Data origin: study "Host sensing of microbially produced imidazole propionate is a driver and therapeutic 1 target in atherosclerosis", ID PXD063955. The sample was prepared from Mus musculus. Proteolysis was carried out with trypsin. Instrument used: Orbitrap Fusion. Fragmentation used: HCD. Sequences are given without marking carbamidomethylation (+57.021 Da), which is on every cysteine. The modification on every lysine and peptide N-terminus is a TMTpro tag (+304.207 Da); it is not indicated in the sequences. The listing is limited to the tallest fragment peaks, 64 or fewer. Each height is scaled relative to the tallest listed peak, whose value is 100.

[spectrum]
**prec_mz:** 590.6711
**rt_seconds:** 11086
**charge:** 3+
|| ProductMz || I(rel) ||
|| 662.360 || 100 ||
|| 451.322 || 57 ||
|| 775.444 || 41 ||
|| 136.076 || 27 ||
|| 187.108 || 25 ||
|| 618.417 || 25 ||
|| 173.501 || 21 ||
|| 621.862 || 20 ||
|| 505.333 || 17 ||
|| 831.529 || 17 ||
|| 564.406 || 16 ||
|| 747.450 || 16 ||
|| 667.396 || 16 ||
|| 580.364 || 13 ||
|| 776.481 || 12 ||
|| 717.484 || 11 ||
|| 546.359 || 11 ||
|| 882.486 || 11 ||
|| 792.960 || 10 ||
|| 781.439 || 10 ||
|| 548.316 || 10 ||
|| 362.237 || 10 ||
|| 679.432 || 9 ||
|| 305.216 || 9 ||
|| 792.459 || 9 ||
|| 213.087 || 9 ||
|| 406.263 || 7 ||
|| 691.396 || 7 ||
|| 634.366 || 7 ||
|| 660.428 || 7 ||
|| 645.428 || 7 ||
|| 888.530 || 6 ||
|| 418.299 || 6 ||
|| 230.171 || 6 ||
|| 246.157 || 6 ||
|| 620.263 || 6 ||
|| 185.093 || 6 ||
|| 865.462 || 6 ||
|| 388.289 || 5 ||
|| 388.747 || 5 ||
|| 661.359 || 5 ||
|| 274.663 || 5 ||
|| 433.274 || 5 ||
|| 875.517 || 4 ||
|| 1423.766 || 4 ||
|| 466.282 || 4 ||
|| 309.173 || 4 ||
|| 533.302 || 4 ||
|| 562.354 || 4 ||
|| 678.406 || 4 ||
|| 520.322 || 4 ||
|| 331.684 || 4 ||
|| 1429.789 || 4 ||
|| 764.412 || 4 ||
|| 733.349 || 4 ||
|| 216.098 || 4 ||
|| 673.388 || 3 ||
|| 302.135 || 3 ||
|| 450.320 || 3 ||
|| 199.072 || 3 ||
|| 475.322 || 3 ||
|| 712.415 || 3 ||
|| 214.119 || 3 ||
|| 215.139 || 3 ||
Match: GWNILTNSEK
Chance of being right: 99%
Modified residues: only the fixed ones; Chemical formula: C67[13C]14H130N16[15N]4O23; Error: -3.1 ppm; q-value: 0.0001; Source protein: NADH-ubiquinone oxidoreductase 75 kDa subunit, mitochondrial (Ndufs1, Q91VD9); Residues whose order the peaks leave open: none
Ions assigned: int. LT 215.139; int. TN 216.098; tag ion 305.216; b1+ 362.237; y1+ 451.322; a2+ 520.322; b2+ 548.316; y2-H2O+ 562.354; y2+ 580.364; a3+ 634.366; b3+ 662.360; y3+ 667.396; a4+ 747.450; y4-NH3+ 764.412; b4+ 775.444; y4+ 781.439; y5-NH3+ 865.462; y5+ 882.486; b5+ 888.530
Another precursor seems to contribute: AVDTLAYLSDGDAR, charge 3, m/z 590.98; its peaks: y2+ 246.157; b2+ 475.322; y6+ 620.263; b4+ 691.396; y7+ 733.349; b6+ 875.517